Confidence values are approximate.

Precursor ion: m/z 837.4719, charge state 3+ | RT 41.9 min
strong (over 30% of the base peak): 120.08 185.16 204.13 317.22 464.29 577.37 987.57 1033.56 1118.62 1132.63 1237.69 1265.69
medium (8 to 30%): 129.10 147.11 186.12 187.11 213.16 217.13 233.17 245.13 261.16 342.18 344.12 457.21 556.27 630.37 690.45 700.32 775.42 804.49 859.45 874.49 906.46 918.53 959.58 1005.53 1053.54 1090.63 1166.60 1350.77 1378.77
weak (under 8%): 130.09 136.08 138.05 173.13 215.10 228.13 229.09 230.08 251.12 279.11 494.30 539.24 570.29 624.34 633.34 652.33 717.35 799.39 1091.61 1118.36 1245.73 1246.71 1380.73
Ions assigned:
| m/z | ion |
|---|---|
| 147.11 | y1 +K |
| 204.13 | y2 +G |
| 317.22 | y3 +L |
| 464.29 | y4 +F |
| 577.37 | y5 +L |
| 690.45 | y6 +I |
| 804.49 | y7 +N |
| 918.53 | y8 +N |
| 1033.56 | y9 +D |
| 1132.63 | y10 +V |
| 1245.73 | y11 +I |
| 213.16 | b2 +LV |
| 630.37 | b5 +FNR |
| 874.49 | b7 +PF |
| 987.57 | b8 +L |
| 494.30 | b8^2+ |
| 1118.62 | b9 +M |
| 1265.69 | b10 +F |
| 633.34 | b10^2+ |
| 1378.77 | b11 +I |
| 129.10 | y1-18 |
| 130.09 | y1-17 |
| 186.12 | y2-18 |
| 187.11 | y2-17 |
| 624.34 | b10-18^2+ |
| 185.16 | a2 |
| 959.58 | a8 |
| 1237.69 | a10 |
| 1350.77 | a11 |
| 215.10 | internal VD |
| 217.13 | internal PF-28 |
| 228.13 | internal NI |
| 229.09 | internal NN |
| 230.08 | internal DN |
| 233.17 | internal FL-28 |
| 245.13 | internal PF |
| 251.12 | internal MF-28 |
| 261.16 | internal FL |
| 279.11 | internal MF |
| 342.18 | internal NNI |
| 344.12 | internal DNN |
| 457.21 | internal DNNI |
| 120.08 | F immonium |
Peptide: LVFNRPFLMFIVDNNILFLGK, near certain
Chemical formula: C122H188N28O27S
Mass error: +0.8 ppm
Matched intensity: 86%
Bonds covered: 16 of 20
Protein: Plasma serine protease inhibitor (SERPINA5, P05154)
Organism: Homo sapiens

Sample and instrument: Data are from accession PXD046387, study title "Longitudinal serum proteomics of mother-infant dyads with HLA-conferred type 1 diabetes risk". The sample was taken from Homo sapiens. The sample: material: serum; clinical group: HLA-conferred type 1 diabetes risk. Digestion enzyme: trypsin. The measurements used Q Exactive HF as the mass spectrometer and HCD for fragmentation.